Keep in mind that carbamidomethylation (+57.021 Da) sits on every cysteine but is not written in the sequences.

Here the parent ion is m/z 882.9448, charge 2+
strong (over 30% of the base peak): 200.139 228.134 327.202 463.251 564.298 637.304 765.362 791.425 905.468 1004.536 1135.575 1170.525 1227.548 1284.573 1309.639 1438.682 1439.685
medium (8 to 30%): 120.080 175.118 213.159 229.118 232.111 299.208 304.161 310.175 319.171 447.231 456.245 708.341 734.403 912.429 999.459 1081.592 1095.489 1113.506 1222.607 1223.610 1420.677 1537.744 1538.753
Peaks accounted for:
228.134,b2
200.139,a2
327.202,b3
1439.685,y14 iso1
905.468,y9
1309.639,y13
1438.682,y14
1004.536,y10
791.425,y8
463.251,y4
1135.575,y11
564.298,y5
1223.610,y12 iso1
1538.753,y15 iso1
1222.607,y12
456.245,b4
1420.677,y14-H2O
1537.744,y15
734.403,y7
229.118,internal VE
310.175,b3-NH3
299.208,a3
213.159,internal LV
Top candidate: NLVESSMVNGGLTSQTK
Est. probability: 99%
Mods: none | Monoisotopic mass: 1763.8724 Da | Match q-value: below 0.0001 | Protein match: Protein spire homolog 1 (SPIRE1, Q08AE8) | Protein's organism: Homo sapiens | Observed mass: 1763.875 Da | Residues whose order the peaks leave open: N1-L2, G11-L12, S14-K17

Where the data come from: Sample source (organism): Homo sapiens. The sample: strain: U2OS; material: cells; genotype: overexpression of TMEM55B-GFP; extract: GFP immunoprecipitation, gel bands. Digestion enzyme: trypsin. Instrument: Orbitrap Fusion Lumos; fragmentation: HCD.